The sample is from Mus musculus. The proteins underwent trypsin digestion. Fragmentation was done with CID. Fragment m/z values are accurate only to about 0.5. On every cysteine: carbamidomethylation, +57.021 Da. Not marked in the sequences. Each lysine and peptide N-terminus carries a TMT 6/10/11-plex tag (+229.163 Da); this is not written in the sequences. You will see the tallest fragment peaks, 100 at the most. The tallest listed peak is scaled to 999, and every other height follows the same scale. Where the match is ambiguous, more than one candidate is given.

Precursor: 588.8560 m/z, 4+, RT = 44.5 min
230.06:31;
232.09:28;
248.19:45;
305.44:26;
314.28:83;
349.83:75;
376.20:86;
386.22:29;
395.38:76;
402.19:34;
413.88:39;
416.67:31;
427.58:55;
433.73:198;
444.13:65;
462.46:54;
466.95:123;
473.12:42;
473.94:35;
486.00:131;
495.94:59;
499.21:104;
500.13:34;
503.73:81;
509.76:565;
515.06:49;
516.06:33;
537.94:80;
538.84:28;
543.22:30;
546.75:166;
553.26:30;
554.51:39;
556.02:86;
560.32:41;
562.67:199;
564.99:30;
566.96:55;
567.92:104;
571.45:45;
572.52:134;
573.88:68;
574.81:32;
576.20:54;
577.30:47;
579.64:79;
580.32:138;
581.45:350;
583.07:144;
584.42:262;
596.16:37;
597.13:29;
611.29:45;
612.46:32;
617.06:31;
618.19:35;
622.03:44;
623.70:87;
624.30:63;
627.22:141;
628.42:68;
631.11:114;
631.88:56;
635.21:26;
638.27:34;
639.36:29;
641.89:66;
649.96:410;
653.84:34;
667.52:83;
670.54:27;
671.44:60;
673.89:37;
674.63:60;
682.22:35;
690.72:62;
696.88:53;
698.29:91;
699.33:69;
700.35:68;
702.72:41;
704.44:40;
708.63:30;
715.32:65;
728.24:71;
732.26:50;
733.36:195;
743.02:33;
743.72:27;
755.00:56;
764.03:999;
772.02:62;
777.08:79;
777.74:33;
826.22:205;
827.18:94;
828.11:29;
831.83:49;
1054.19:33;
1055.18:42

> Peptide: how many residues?
15 residues long.

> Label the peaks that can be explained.
ion	m/z
b4++	314.28
y1	376.20
y7+++	433.73
b3	499.21
b3 13C	500.13
y9+++	509.76
y5++	537.94
y6++	581.45
p-H2O++++	584.42
b4	627.22
b4 13C	628.42
y7++	649.96
b5	698.29
y2	733.36
y9++	764.03
b6	826.22
b6 13C	827.18

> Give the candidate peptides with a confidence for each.
VGLQAQPMHSELVKK
Certainty: 0.99
Other possibilities: -

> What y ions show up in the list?
y1, y2, y5, y6, y7 and y9.

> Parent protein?
Ankyrin-2 (Ank2, Q8C8R3), residues 1161 to 1175.

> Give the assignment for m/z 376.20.
Peak m/z 376.20 -> y1: the last residue (K), charge 1+.